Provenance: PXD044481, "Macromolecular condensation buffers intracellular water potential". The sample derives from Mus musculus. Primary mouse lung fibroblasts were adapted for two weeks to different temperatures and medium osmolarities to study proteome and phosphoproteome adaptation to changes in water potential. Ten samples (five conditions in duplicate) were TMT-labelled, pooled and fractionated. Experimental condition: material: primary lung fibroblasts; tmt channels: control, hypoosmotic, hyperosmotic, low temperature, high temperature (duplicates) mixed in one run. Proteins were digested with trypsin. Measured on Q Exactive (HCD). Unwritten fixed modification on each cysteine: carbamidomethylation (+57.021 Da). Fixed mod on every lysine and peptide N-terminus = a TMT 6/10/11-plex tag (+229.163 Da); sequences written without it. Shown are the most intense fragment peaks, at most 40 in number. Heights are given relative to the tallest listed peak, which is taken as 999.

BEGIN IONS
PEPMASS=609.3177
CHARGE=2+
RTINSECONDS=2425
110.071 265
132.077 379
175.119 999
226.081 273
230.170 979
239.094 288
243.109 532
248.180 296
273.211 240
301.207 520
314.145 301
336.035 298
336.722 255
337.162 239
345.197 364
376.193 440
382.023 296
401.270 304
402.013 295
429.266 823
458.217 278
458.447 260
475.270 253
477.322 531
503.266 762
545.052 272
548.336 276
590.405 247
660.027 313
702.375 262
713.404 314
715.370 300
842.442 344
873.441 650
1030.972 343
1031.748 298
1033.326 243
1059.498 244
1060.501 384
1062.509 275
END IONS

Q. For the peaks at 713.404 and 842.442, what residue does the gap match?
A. The gap is 129.038, which matches glutamate (E), residue mass 129.043.

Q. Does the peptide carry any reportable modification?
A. No modifications to list.

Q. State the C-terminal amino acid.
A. R (arginine).

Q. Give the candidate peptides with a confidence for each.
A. DGTPLESNR
Estimated confidence: 98%

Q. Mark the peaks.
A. 175.119 y1, 230.170 tag ion, 345.197 b1, 376.193 y3, 475.270 a3, 503.266 b3, 713.404 b5, 715.370 y6, 842.442 b6, 873.441 y8

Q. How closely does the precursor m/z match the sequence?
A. The calculated m/z equals 609.3198; accordingly, the error equals -3.5 ppm.

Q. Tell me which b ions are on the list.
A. b1, b3, b5 and b6.